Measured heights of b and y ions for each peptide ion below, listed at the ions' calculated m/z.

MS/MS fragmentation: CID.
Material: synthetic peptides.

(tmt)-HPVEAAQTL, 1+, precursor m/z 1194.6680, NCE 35
(367.229 230) <b1>;
(464.282 10) <b2>;
(563.350 200) <b3>;
(632.325 20) <y6>;
(692.393 569) <b4>;
(763.430 569) <b5>;
(828.446 569) <y8>;
(834.467 649) <b6>;
(962.526 999) <b7>;
(1063.573 410) <b8>

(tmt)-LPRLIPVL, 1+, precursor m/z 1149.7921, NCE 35
(343.254 307) <b1>;
(554.391 333) <y5>;
(596.408 640) <b3>;
(709.492 487) <b4>;
(710.492 205) <y6>;
(807.545 973) <y7>;
(822.576 973) <b5>;
(919.629 77) <b6>;
(1018.697 999) <b7>

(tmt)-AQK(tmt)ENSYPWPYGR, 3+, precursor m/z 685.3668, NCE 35
(232.140 16) <y2>;
(301.207 48) <b1>;
(388.198 32) <y6++>;
(393.766 81) <b3++>;
(429.266 48) <b2>;
(458.287 258) <b4++>;
(492.257 387) <y4>;
(513.246 16) <y8++>;
(515.308 322) <b5++>;
(558.824 451) <b6++>;
(634.788 16) <y10++>;
(640.356 999) <b7++>;
(678.336 64) <y5>;
(688.882 97) <b8++>;
(775.389 870) <y6>;
(781.922 758) <b9++>;
(786.524 32) <b3>;
(813.417 113) <y11++>;
(830.448 32) <b10++>;
(877.447 210) <y12++>;
(911.980 129) <b11++>;
(915.566 16) <b4>;
(938.452 210) <y7>;
(940.491 419) <b12++>;
(1025.484 129) <y8>;
(1029.609 16) <b5>;
(1116.641 16) <b6>;
(1139.527 113) <y9>;
(1268.569 32) <y10>;
(1279.705 97) <b7>

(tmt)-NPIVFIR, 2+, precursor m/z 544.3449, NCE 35
(175.119 180) <y1>;
(288.203 30) <y2>;
(344.213 599) <b1>;
(372.742 10) <y6++>;
(435.271 60) <y3>;
(441.266 60) <b2>;
(534.340 70) <y4>;
(554.350 200) <b3>;
(647.424 30) <y5>;
(653.418 569) <b4>;
(744.477 999) <y6>;
(800.487 589) <b5>;
(913.571 270) <b6>

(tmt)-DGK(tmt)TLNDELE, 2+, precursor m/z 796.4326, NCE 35
(345.197 170) <b1>;
(487.308 40) <b5++>;
(544.329 100) <b6++>;
(601.843 999) <b7++>;
(666.364 749) <b8++>;
(722.906 569) <b9++>;
(732.341 40) <y6>;
(759.477 20) <b3>;
(860.524 10) <b4>;
(973.608 20) <b5>;
(1087.651 10) <b6>;
(1247.668 210) <y9>

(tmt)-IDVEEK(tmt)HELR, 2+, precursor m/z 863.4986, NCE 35
(288.203 220) <y2>;
(343.254 90) <b1>;
(417.246 40) <y3>;
(456.285 60) <y5++>;
(458.281 719) <b2>;
(520.806 80) <y6++>;
(554.305 160) <y4>;
(557.350 70) <b3>;
(585.327 20) <y7++>;
(586.850 10) <b6++>;
(634.862 999) <y8++>;
(655.379 110) <b7++>;
(686.392 360) <b4>;
(692.375 190) <y9++>;
(719.901 250) <b8++>;
(776.443 420) <b9++>;
(815.435 390) <b5>;
(911.562 500) <y5>;
(1040.605 300) <y6>;
(1169.648 180) <y7>;
(1172.693 160) <b6>;
(1268.716 759) <y8>;
(1309.752 90) <b7>;
(1383.743 330) <y9>;
(1438.794 579) <b8>;
(1551.878 200) <b9>

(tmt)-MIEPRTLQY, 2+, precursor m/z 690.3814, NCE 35
(361.211 120) <b1>;
(428.749 40) <b5++>;
(474.295 120) <b2>;
(479.273 30) <b6++>;
(535.815 40) <b7++>;
(599.844 320) <b8++>;
(603.337 899) <b3>;
(680.373 20) <y5>;
(777.425 999) <y6>;
(856.491 10) <b5>;
(906.468 60) <y7>;
(1019.552 130) <y8>;
(1070.623 10) <b7>

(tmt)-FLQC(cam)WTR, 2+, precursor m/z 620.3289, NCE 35
(175.119 49) <y1>;
(276.167 73) <y2>;
(377.239 707) <b1>;
(462.246 292) <y3>;
(490.323 682) <b2>;
(750.335 755) <y5>;
(778.412 828) <b4>;
(863.419 999) <y6>;
(964.491 609) <b5>;
(1065.539 487) <b6>

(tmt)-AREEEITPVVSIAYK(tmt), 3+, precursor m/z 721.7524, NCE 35
(358.200 20) <b4++>;
(376.276 210) <y1>;
(422.722 40) <b5++>;
(455.284 10) <y6++>;
(479.264 40) <b6++>;
(529.788 180) <b7++>;
(539.339 639) <y2>;
(553.345 80) <y8++>;
(578.314 30) <b8++>;
(603.868 30) <y9++>;
(610.376 769) <y3>;
(627.848 300) <b9++>;
(660.410 30) <y10++>;
(677.382 799) <b10++>;
(715.394 20) <b4>;
(777.440 260) <b12++>;
(810.492 280) <y5>;
(812.959 999) <b13++>;
(844.436 30) <b5>;
(894.491 120) <b14++>;
(909.561 100) <y6>;
(957.520 40) <b6>;
(1008.629 10) <y7>;
(1058.568 120) <b7>;
(1105.682 80) <y8>;
(1254.689 40) <b9>;
(1353.758 30) <b10>;
(1440.790 10) <b11>

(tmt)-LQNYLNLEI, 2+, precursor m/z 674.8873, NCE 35
(261.145 250) <y2>;
(374.229 150) <y3>;
(471.313 100) <b2>;
(488.271 750) <y4>;
(585.356 150) <b3>;
(601.356 500) <y5>;
(748.419 600) <b4>;
(861.503 900) <b5>;
(975.546 999) <b6>;
(1088.630 999) <b7>;
(1217.673 50) <b8>

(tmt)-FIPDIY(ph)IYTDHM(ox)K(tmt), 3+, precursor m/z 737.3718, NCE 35
(262.159 10) <y2++>;
(330.689 270) <y3++>;
(376.276 999) <y1>;
(377.239 480) <b1>;
(388.202 50) <y4++>;
(438.726 80) <y5++>;
(490.323 649) <b2>;
(520.258 100) <y6++>;
(523.311 180) <y2>;
(576.800 70) <y7++>;
(587.375 140) <b3>;
(660.370 260) <y3>;
(698.315 519) <y8++>;
(702.402 579) <b4>;
(754.857 170) <y9++>;
(775.397 200) <y4>;
(812.370 230) <y10++>;
(815.486 240) <b5>;
(844.402 280) <b11++>;
(860.896 719) <y11++>;
(876.445 230) <y5>;
(917.438 200) <y12++>;
(1039.508 120) <y6>;
(1058.516 310) <b6>;
(1152.592 40) <y7>;
(1171.600 180) <b7>;
(1334.663 80) <b8>;
(1550.738 140) <b10>

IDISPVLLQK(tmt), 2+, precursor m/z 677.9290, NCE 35
(229.118 30) <b2>;
(342.202 30) <b3>;
(376.276 969) <y1>;
(429.234 240) <b4>;
(463.815 829) <y6++>;
(504.334 869) <y2>;
(507.331 390) <y7++>;
(526.287 30) <b5>;
(563.873 320) <y8++>;
(617.418 659) <y3>;
(621.387 30) <y9++>;
(625.356 290) <b6>;
(730.502 519) <y4>;
(738.440 490) <b7>;
(829.571 60) <y5>;
(851.524 559) <b8>;
(926.624 999) <y6>;
(979.582 410) <b9>;
(1013.656 260) <y7>;
(1126.740 20) <y8>;
(1241.767 20) <y9>

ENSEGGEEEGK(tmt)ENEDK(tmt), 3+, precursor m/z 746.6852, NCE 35
(244.093 25) <b2>;
(331.125 25) <b3>;
(367.698 25) <y4++>;
(376.276 225) <y1>;
(432.219 25) <y5++>;
(460.167 50) <b4>;
(491.303 262) <y2>;
(517.189 75) <b5>;
(574.210 75) <b6>;
(610.848 162) <y6++>;
(620.345 250) <y3>;
(639.359 899) <y7++>;
(688.312 212) <b11++>;
(703.253 699) <b7>;
(734.388 425) <y4>;
(752.834 37) <b12++>;
(768.401 500) <y9++>;
(809.855 100) <b13++>;
(832.923 62) <y10++>;
(861.433 225) <y11++>;
(863.431 175) <y5>;
(874.376 125) <b14++>;
(889.944 999) <y12++>;
(931.890 50) <b15++>;
(954.465 225) <y13++>;
(961.338 37) <b9>;
(997.981 112) <y14++>;
(1018.360 25) <b10>